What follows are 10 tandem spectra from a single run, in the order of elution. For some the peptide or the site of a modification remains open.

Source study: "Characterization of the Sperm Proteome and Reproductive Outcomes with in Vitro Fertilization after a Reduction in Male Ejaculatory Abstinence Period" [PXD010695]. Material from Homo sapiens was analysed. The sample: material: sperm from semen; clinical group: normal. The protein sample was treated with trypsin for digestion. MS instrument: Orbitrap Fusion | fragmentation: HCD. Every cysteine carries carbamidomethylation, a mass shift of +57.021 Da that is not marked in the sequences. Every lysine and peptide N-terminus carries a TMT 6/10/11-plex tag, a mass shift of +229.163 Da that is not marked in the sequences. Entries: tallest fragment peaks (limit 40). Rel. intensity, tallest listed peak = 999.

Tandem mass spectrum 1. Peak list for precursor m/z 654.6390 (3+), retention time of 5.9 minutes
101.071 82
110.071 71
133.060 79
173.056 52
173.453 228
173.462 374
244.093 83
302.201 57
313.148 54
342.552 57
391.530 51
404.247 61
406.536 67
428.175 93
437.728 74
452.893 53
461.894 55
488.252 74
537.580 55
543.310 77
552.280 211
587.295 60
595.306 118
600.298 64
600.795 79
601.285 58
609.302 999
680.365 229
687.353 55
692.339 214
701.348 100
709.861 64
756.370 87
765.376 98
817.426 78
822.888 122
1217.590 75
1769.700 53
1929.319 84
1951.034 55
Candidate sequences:
* GGQAHHGTQNPSQDQGN, 99%
Formula: C75[13C]4H121N28[15N]O30; Theoretical neutral mass: 1960.8939 Da; Taxon: Homo sapiens; Order taken from the database: G1-A4, P11-S12, Q15-G16
Identified fragments: 101.071 [imm(Q)], 110.071 [imm(H)], 133.060 [y1], 173.056 [y2-NH3], 244.093 [int(QD)], 313.148 [int(PSQ)], 428.175 [int(PSQD)], 437.728 [b7^2+], 488.252 [b8^2+], 543.310 [b4], 552.280 [b9^2+], 600.298 [b10-H2O^2+], 600.795 [b10-NH3^2+], 609.302 [b10^2+], 680.365 [b5], 692.339 [b12-H2O^2+], 701.348 [b12^2+], 756.370 [b13-H2O^2+], 765.376 [b13^2+], 817.426 [b6], 822.888 [b14^2+], 1217.590 [b10]

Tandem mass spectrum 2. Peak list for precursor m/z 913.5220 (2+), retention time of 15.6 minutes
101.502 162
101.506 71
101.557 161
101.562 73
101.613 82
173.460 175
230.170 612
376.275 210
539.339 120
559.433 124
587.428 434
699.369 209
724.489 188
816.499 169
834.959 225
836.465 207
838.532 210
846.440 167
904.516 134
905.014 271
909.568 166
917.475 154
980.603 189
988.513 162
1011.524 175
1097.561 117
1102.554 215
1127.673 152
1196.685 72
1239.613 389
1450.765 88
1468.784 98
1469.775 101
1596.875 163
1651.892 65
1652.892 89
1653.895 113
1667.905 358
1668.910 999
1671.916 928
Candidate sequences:
* KHNAAFCYK, 99%
Formula: C75[13C]12H135N18[15N]3O19S; Theoretical neutral mass: 1825.0277 Da; Taxon: Homo sapiens; Order taken from the database: none
Identified fragments: 230.170 [whole tag], 376.275 [y1], 539.339 [y2], 559.433 [a1], 587.428 [b1], 699.369 [y3], 724.489 [b2], 838.532 [b3], 846.440 [y4], 904.516 [precursor-H2O^2+], 905.014 [precursor-NH3^2+], 909.568 [b4], 917.475 [y5], 980.603 [b5], 988.513 [y6], 1102.554 [y7], 1127.673 [b6], 1239.613 [y8], 1450.765 [b8]

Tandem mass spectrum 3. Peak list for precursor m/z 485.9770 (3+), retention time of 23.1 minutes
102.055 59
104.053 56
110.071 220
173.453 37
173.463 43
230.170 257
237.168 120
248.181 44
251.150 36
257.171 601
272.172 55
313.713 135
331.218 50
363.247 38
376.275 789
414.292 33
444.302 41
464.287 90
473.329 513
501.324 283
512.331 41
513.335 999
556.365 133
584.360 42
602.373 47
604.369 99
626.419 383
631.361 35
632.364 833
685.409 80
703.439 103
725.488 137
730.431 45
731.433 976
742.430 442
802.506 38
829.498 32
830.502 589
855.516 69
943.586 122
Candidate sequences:
* TIGMVVIHK, 99%
Formula: C61[13C]8H120N14[15N]2O15S; Theoretical neutral mass: 1454.9049 Da; Taxon: Homo sapiens; Order taken from the database: none
Identified fragments: 104.053 [imm(M)], 110.071 [imm(H)], 230.170 [whole tag], 251.150 [int(IH)], 257.171 [y2^2+], 313.713 [y3^2+], 331.218 [b1], 363.247 [y4^2+], 376.275 [y1], 444.302 [b2], 473.329 [a3], 501.324 [b3], 513.335 [y2], 604.369 [a4], 626.419 [y3], 632.364 [b4], 703.439 [a5], 725.488 [y4], 731.433 [b5], 802.506 [a6], 830.502 [b6], 943.586 [b7]

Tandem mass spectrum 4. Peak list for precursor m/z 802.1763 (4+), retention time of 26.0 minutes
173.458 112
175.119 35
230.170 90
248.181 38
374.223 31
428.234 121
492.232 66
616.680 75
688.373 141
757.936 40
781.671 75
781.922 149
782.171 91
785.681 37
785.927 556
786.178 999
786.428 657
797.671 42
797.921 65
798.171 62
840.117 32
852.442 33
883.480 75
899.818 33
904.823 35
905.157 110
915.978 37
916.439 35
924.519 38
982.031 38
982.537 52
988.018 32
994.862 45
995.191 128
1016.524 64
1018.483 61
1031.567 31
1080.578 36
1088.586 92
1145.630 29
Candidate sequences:
* M[Oxidation]DPVNNINVDKDKPYLYCFR isolated at M+1, 90%
Formula: C135[13C]12H229N32[15N]3O40S2; Theoretical neutral mass: 3203.6716 Da; Taxon: Homo sapiens; Order taken from the database: M1-D2, P3-N6, K11-D12, P14-F19
Identified fragments: 175.119 [y1], 230.170 [whole tag], 428.234 [b2-CH4SO], 492.232 [b2], 616.680 [y10^3+], 688.373 [y8^2+], 785.927 [precursor-CH4SO^4+], 786.178 [precursor-CH4SO^4+ isotope], 786.428 [precursor-CH4SO^4+ 2nd isotope], 797.671 [precursor-NH3^4+], 797.921 [precursor-NH3^4+ isotope], 798.171 [precursor-NH3^4+ 2nd isotope], 852.442 [b6-CH4SO], 905.157 [y18^3+], 916.439 [b6], 924.519 [y10^2+], 982.031 [y11^2+], 982.537 [y11^2+ isotope], 1018.483 [y7], 1031.567 [y12^2+], 1088.586 [y13^2+]

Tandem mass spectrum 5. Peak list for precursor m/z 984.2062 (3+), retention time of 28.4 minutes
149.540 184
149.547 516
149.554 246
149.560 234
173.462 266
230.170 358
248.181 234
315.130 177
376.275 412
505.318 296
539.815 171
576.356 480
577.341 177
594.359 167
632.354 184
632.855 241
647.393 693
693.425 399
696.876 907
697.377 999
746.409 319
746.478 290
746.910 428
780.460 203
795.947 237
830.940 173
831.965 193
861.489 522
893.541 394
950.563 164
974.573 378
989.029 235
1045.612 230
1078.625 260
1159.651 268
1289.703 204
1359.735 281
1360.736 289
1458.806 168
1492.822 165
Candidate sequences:
* LHNVSLGQGQEVVAENALDVAAEK isolated at M+1, 99%
Formula: C122[13C]8H215N33[15N]2O42; Theoretical neutral mass: 2948.5973 Da; Taxon: Homo sapiens; Order taken from the database: L1-N3, G9-Q10, A14-E15, D19-V20
Identified fragments: 230.170 [whole tag], 315.130 [int(GQE)], 376.275 [y1], 505.318 [y2], 539.815 [b8^2+], 576.356 [y3], 594.359 [b3], 632.354 [b10^2+], 632.855 [b10^2+ isotope], 647.393 [y4], 693.425 [b4], 696.876 [b11^2+], 697.377 [b11^2+ isotope], 746.409 [b12^2+], 746.910 [b12^2+ isotope], 780.460 [b5], 795.947 [b13^2+], 861.489 [y6], 893.541 [b6], 950.563 [b7], 974.573 [y7], 1045.612 [y8], 1078.625 [b8], 1159.651 [y9], 1359.735 [y11], 1360.736 [y11 isotope], 1458.806 [y12]

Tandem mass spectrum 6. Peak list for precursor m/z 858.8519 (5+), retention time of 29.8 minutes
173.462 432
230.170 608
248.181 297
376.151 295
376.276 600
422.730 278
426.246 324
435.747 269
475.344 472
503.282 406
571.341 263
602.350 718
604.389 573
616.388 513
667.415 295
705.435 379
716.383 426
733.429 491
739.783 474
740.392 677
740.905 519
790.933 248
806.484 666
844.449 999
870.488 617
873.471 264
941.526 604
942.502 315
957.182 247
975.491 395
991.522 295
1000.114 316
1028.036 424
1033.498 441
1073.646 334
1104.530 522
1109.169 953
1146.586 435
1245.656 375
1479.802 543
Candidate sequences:
* SWVNQMESQTGEASKLPYDVTPEQALAHEEVK isolated at M+1, 90%
Formula: C180[13C]12H301N44[15N]3O61S; Theoretical neutral mass: 4288.1930 Da; Taxon: Homo sapiens; Order taken from the database: S1-W2, N4-Q5, S8-T10, G11-L16, P17-V20, P22-L26
Identified fragments: 230.170 [whole tag], 376.151 [int(PYD)], 376.276 [y1], 435.747 [y5^2+], 475.344 [y2], 503.282 [b2], 602.350 [b3], 604.389 [y3], 733.429 [y4], 790.933 [y12^2+], 844.449 [b5], 870.488 [y5], 941.526 [y6], 957.182 [y22^3+], 975.491 [b6], 1028.036 [y16^2+], 1104.530 [b7], 1479.802 [y11]

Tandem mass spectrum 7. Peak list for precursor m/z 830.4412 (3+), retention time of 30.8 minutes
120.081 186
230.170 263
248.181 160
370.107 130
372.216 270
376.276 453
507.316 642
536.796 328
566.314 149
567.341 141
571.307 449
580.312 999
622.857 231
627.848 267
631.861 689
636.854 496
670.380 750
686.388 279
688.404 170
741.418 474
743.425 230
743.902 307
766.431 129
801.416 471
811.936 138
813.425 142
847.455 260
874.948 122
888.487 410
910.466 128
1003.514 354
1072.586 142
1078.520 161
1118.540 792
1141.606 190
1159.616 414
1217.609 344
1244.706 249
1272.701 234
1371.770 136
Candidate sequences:
* RLEDLSESIVN[Deamidated]DFAYMK, 99%
Formula: C105[13C]8H179N23[15N]2O35S; Theoretical neutral mass: 2488.2925 Da; Taxon: Homo sapiens; Order taken from the database: R1-D4, L5-E7
Identified fragments: 120.081 [imm(F)], 230.170 [whole tag], 372.216 [b4^2+], 376.276 [y1], 507.316 [y2], 536.796 [b7^2+], 571.307 [b8-H2O^2+], 580.312 [b8^2+], 627.848 [b9-H2O^2+], 636.854 [b9^2+], 670.380 [y3], 686.388 [b10^2+], 741.418 [y4], 743.425 [b4], 743.902 [b11^2+], 801.416 [b12^2+], 874.948 [b13^2+], 888.487 [y5], 910.466 [b14^2+], 1003.514 [y6], 1072.586 [b7], 1118.540 [y7], 1141.606 [b8-H2O], 1159.616 [b8], 1217.609 [y8], 1244.706 [a9], 1272.701 [b9], 1371.770 [b10]

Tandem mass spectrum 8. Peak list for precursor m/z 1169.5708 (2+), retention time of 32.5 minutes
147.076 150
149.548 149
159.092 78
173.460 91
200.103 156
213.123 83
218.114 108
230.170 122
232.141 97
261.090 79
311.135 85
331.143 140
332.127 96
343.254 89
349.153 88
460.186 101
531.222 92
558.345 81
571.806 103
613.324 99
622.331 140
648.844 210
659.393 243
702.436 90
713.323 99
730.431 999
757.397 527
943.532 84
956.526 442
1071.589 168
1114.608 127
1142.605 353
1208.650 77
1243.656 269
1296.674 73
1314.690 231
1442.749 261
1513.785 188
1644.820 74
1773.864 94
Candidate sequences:
* ISQTAPEWTAQAM[Oxidation]EAQMAQ isolated at M+1, 90%
Formula: C96[13C]4H158N25[15N]O34S2; Theoretical neutral mass: 2336.0980 Da; Taxon: Homo sapiens; Order taken from the database: S2-Q3, P6-E7, M13-Q16
Identified fragments: 147.076 [y1], 159.092 [imm(W)], 200.103 [y2-H2O], 218.114 [y2], 230.170 [whole tag], 331.143 [y3-H2O], 332.127 [y3-NH3], 343.254 [b1], 349.153 [y3], 460.186 [y4-NH3], 531.222 [y5-NH3], 558.345 [b3], 659.393 [b4], 702.436 [a5], 713.323 [int(PEWTAQ)], 730.431 [b5], 956.526 [b7], 1114.608 [a8], 1142.605 [b8], 1243.656 [b9], 1296.674 [b10-H2O], 1314.690 [b10], 1442.749 [b11], 1513.785 [b12]

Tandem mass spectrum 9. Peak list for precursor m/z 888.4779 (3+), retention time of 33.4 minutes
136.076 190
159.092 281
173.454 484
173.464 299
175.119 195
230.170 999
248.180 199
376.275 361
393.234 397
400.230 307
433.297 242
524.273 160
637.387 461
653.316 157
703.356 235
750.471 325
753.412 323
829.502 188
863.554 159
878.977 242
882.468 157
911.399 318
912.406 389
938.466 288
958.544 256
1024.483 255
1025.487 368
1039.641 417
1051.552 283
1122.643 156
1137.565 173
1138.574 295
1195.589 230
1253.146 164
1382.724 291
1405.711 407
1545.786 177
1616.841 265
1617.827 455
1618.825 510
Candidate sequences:
* GEITLSQWIPLMEENCRK isolated at M+1, 55%
Identified fragments: 159.092 [imm(W)], 230.170 [whole tag], 376.275 [y1], 703.356 [y9^2+], 882.468 [precursor-NH3^3+], 958.544 [b7], 1195.589 [y7], 1405.711 [y9]

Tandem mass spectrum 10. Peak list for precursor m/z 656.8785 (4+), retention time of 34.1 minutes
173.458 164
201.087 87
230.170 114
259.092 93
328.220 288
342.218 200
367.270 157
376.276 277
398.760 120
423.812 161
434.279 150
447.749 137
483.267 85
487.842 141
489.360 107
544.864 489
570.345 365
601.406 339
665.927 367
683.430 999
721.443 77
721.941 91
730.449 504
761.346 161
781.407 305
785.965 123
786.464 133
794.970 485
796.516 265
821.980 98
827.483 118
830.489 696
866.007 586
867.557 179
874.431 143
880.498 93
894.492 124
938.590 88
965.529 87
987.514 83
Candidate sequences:
* SAIS[Phospho]LLAAEEEINQLKK, 60%
* S[Phospho]AISLLAAEEEINQLKK, 35%
The fragments leave the site open.
Taxon: Homo sapiens
Identified fragments for the leading candidate: 201.087 [int(AE)], 230.170 [whole tag], 259.092 [int(EE)], 367.270 [y2^2+], 376.276 [y1], 423.812 [y3^2+], 487.842 [y4^2+], 544.864 [y5^2+], 570.345 [b4-H3PO4], 601.406 [y6^2+], 665.927 [y7^2+], 683.430 [b5-H3PO4], 721.443 [y8-H2O^2+], 721.941 [y8-NH3^2+], 730.449 [y8^2+], 781.407 [b5], 785.965 [y9-H2O^2+], 786.464 [y9-NH3^2+], 794.970 [y9^2+], 796.516 [b6-H3PO4], 821.980 [y10-NH3^2+], 830.489 [y10^2+], 866.007 [y11^2+], 867.557 [b7-H3PO4], 894.492 [b6], 938.590 [b8-H3PO4], 965.529 [b7]